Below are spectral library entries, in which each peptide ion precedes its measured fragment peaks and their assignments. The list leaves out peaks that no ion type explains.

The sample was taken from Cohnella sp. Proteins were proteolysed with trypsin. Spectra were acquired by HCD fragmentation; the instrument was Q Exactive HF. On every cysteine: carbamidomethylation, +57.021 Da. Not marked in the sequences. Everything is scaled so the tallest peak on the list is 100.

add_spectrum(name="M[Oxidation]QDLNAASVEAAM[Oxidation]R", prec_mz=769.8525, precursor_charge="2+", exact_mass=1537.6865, data={102.055: (23.04, "Imm-E"), 175.119: (35.86, "y(1)"), 276.101: (89.13, "b(2)"), 391.129: (100.00, "b(3)"), 393.189: (19.96, "y(3)"), 464.231: (40.72, "y(4)"), 504.211: (41.79, "b(4)"), 593.271: (38.30, "y(5)"), 689.292: (30.12, "b(6)"), 715.374: (24.52, "y(7)-CH4SO"), 737.855: (20.63, "precursor-CH4SO²⁺"), 760.841: (35.42, "precursor-H2O²⁺"), 761.349: (66.72, "precursor-NH3²⁺"), 779.374: (88.74, "y(7)"), 786.406: (39.95, "y(8)-CH4SO"), 850.411: (80.62, "y(8)"), 921.459: (48.79, "y(9)"), 971.496: (49.12, "y(10)-CH4SO"), 1035.487: (76.33, "y(10)"), 1148.576: (27.17, "y(11)"), 1263.595: (46.05, "y(12)")})
Certainty: secure

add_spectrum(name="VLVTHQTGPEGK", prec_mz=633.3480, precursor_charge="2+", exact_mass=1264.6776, data={110.072: (10.44, "Imm-H"), 129.103: (46.18, "y(1)-H2O"), 130.086: (13.46, "y(1)-NH3"), 147.113: (21.60, "y(1)"), 185.165: (58.29, "a(2)"), 204.134: (44.37, "y(2)"), 213.160: (100.00, "b(2)"), 312.228: (15.22, "b(3)"), 427.213: (18.09, "y(8)²⁺"), 477.736: (61.40, "y(9)²⁺"), 487.249: (18.86, "y(5)"), 527.277: (42.23, "y(10)²⁺"), 583.811: (26.21, "y(11)²⁺"), 588.300: (21.84, "y(6)"), 699.333: (14.90, "y(7)-NH3"), 716.360: (14.47, "y(7)"), 779.429: (10.66, "b(7)"), 853.411: (33.39, "y(8)"), 954.467: (58.00, "y(9)"), 1053.537: (44.72, "y(10)"), 1062.559: (20.66, "b(10)")})
Certainty: secure